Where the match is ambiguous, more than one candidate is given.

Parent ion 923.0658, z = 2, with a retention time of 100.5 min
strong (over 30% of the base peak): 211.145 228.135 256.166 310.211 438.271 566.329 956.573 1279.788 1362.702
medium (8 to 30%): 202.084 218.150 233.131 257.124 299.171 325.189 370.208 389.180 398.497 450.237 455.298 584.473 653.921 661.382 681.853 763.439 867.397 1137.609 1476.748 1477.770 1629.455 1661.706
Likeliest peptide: PLVQQPILPVVK[Lactyl]QSVK
Match probability: 30%
Not ruled out: PLVQQPILPVVKQSVK[Lactyl] - 5%
Neutral mass: 1844.117 Da
Peak identities under the best match: b2 (211.15) | y11 (1279.79) | y8 (956.57) | b5 (566.33) | b3 (310.21) | b4 (438.27) | y5 (661.38)

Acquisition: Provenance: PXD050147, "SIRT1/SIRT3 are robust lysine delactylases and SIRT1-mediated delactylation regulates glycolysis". organism=Homo sapiens. Recorded for this sample: strain: HepG2; material: cells; health: hepatoblastoma; genotype: SIRT1 knockout; extract: lysine lactylation peptide enrichment (pan anti-Kla). Proteolysis was carried out with trypsin. Acquisition: HCD on Q Exactive HF.